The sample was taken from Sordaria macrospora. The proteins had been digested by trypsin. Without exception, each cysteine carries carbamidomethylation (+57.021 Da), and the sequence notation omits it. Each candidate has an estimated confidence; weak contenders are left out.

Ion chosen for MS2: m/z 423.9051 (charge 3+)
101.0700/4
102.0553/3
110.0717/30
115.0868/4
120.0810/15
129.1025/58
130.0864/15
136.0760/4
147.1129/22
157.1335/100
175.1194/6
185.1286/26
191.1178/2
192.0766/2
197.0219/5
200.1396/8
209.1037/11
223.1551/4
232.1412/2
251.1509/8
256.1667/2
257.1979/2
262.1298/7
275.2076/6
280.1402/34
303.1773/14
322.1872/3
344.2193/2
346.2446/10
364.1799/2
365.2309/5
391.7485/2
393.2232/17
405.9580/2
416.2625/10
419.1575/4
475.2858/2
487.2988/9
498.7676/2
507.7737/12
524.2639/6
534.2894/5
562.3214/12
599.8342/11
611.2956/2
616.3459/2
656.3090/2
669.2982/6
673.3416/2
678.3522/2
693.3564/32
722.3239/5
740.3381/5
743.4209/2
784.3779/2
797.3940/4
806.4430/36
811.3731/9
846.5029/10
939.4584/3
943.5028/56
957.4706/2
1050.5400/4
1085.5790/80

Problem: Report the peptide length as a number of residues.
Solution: Length: 12 residues.

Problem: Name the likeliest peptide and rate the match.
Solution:
- ALAAHLMSEAKK: 99%

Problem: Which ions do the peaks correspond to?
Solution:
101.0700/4 unassigned
102.0553/3 imm(E)
110.0717/30 imm(H)
115.0868/4 unassigned
120.0810/15 unassigned
129.1025/58 y1-H2O
130.0864/15 y1-NH3
136.0760/4 unassigned
147.1129/22 y1
157.1335/100 a2
175.1194/6 unassigned
185.1286/26 b2
191.1178/2 unassigned
192.0766/2 unassigned
197.0219/5 unassigned
200.1396/8 AK internal
209.1037/11 AH internal
223.1551/4 HL-CO internal
232.1412/2 unassigned
251.1509/8 HL internal
256.1667/2 b3
257.1979/2 y2-H2O
262.1298/7 unassigned
275.2076/6 y2
280.1402/34 AAH internal
303.1773/14 unassigned
322.1872/3 AHL internal
344.2193/2 unassigned
346.2446/10 y3
364.1799/2 unassigned
365.2309/5 unassigned
391.7485/2 unassigned
393.2232/17 LAAH internal
405.9580/2 unassigned
416.2625/10 unassigned
419.1575/4 MSEA internal
475.2858/2 y4
487.2988/9 unassigned
498.7676/2 y9-H2O^2+
507.7737/12 y9^2+
524.2639/6 unassigned
534.2894/5 y10-H2O^2+
562.3214/12 y5
599.8342/11 y11^2+
611.2956/2 unassigned
616.3459/2 unassigned
656.3090/2 unassigned
669.2982/6 unassigned
673.3416/2 unassigned
678.3522/2 unassigned
693.3564/32 y6
722.3239/5 unassigned
740.3381/5 unassigned
743.4209/2 unassigned
784.3779/2 unassigned
797.3940/4 unassigned
806.4430/36 y7
811.3731/9 unassigned
846.5029/10 unassigned
939.4584/3 unassigned
943.5028/56 y8
957.4706/2 unassigned
1050.5400/4 unassigned
1085.5790/80 y10
Looks chimeric with: FAAHTGAQAIAGR/3 at m/z 424.23, with y1 175.1194, y2 232.1412, y3 303.1773, y4 416.2625, y5 487.2988, y8 743.4209, b8 784.3779